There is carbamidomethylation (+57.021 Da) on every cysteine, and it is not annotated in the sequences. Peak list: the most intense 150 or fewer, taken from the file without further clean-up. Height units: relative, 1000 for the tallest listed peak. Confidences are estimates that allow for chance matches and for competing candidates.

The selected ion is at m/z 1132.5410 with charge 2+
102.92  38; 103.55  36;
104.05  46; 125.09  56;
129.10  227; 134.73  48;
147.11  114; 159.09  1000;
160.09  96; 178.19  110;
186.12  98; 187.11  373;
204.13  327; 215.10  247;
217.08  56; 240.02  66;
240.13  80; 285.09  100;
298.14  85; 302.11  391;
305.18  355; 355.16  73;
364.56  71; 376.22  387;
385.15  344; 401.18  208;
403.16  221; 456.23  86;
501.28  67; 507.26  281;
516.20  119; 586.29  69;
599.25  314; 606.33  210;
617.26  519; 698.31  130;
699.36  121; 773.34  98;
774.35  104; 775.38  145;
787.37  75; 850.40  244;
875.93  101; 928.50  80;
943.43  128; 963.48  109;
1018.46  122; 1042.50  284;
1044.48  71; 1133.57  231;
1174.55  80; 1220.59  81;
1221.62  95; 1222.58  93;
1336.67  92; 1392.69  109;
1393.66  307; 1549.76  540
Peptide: DVWDTVGVGDEKIEDVMATGK
Confidence: confident, 99%
Calculated monoisotopic mass: 2263.0678 Da | Backbone bonds with an ion: 14 of 20 | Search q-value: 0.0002 | Measured neutral mass: 2263.067 Da | Residues whose order the peaks leave open: D1-V2, V6-G7, G9-K12, E14-D15
Identified fragments:
147.11  y(1) +K
204.13  y(2) +G
305.18  y(3) +T
376.22  y(4) +A
507.26  y(5) +M
606.33  y(6) +V
850.40  y(8) +ED
963.48  y(9) +I
1392.69  y(13)
215.10  b(2) +DV
401.18  b(3) +W
516.20  b(4) +D
617.26  b(5) +T
773.34  b(7) +VG
129.10  y(1)-H2O
186.12  y(2)-H2O
599.25  b(5)-H2O
698.31  b(6)-H2O
187.11  a(2)
217.08  int DT
302.11  int WD
385.15  int WDT-H2O
403.16  int WDT
104.05  immonium M
159.09  immonium W
160.09  immonium W iso1

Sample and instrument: Protein cleavage by trypsin. These spectra were measured on Orbitrap Fusion Lumos.